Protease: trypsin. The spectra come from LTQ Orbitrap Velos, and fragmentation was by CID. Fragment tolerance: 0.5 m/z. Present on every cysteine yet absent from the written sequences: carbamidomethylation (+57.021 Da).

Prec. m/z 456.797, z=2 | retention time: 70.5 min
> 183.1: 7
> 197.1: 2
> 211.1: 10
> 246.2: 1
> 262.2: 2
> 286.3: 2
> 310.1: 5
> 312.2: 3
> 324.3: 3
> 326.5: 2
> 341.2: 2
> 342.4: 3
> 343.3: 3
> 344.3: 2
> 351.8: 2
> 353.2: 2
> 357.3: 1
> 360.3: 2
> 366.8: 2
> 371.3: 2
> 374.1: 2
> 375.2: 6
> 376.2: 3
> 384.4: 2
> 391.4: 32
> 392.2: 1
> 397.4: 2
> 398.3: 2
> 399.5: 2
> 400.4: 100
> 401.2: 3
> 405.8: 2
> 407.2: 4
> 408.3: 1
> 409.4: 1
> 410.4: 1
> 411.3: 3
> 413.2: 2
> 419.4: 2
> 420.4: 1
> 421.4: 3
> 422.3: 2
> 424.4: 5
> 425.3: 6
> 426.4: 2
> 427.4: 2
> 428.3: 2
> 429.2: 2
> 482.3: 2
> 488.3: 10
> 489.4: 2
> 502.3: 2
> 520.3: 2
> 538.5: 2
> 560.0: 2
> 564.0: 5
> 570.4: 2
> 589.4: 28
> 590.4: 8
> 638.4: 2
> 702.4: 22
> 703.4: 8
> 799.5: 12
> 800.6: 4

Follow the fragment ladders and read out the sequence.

The precursor appears at m/z 456.797 with charge 2+; its neutral mass is 911.579 Da.

y-ion ladder, read starting at the C-terminus, from H2O plus a proton (19.018):
y2 262.2: +243.2 = a gap that fits D + K/Q, or E + N, or G + W, or R + S (order open)
y3 375.2: +113.0 = L/I
y4 488.3: +113.1 = L/I
y5 589.4: +101.1 = T
y6 702.4: +113.0 = L/I
y7 799.5: +97.1 = P
Last y -> MH+ (whole peptide): 113.1 = L/I

b ions, from the N-terminus, starting at a proton (1.007):
b2 211.1: +210.1 = a gap that fits L/I + P (order open)
b3 324.3: +113.2 = L/I
b4 425.3: +101.0 = T

Combined: LPLTLL<243.2>. These steps give only the mass of each gap. Read L as L or I.

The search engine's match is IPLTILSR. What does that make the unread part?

243.2 Da is SR, whose residues add up to 243.133.
Whole peptide: calculated 911.580 Da, measured 911.579.

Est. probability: 0.99
Matched peaks: 262.2 = y2, 375.2 = y3, 488.3 = y4, 589.4 = y5, 702.4 = y6, 799.5 = y7, 400.4 = y7^2, 211.1 = b2, 324.3 = b3, 425.3 = b4, 391.4 = y7-18^2, 407.2 = b4-18, 520.3 = b5-18, 183.1 = a2, 408.3 = b4-18+i, 426.4 = b4+i, 489.4 = y4+i, 590.4 = y5+i, 703.4 = y6+i, 800.6 = y7+i